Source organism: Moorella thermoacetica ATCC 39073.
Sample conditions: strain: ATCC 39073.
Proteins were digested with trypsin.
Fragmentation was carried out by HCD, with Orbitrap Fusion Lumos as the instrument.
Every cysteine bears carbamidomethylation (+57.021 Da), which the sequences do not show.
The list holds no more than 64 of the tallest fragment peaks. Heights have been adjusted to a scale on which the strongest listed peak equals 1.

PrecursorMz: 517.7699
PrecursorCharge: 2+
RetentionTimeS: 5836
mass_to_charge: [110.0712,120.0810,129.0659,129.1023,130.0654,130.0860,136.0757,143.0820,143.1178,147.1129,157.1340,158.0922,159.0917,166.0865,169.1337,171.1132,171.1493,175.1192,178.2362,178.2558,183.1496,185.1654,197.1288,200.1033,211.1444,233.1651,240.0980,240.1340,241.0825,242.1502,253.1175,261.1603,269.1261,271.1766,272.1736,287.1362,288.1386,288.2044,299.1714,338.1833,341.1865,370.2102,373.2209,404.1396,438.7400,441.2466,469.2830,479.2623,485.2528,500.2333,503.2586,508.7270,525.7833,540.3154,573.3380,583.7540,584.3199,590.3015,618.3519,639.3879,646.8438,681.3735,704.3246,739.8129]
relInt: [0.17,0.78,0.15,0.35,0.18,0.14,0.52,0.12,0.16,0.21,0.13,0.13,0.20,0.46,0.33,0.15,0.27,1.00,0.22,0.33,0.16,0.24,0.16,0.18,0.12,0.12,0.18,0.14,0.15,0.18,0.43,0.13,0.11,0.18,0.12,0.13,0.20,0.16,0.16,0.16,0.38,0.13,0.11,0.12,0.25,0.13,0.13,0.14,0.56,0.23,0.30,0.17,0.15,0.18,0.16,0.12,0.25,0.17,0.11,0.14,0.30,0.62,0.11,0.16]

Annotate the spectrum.
175.1192 (y1+ +R), 338.1833 (y2+ +Y), 485.2528 (y3+ +F), 584.3199 (y4+ +V), 681.3735 (y5+ +P), 341.1865 (y5++), 241.0825 (b2+ +[-17.0265]-QE), 158.0922 (y1-NH3+), 120.0810 (imm(F)), 136.0757 (imm(Y))

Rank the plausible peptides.
[-17.0265]-QELPVFYR, probability 99%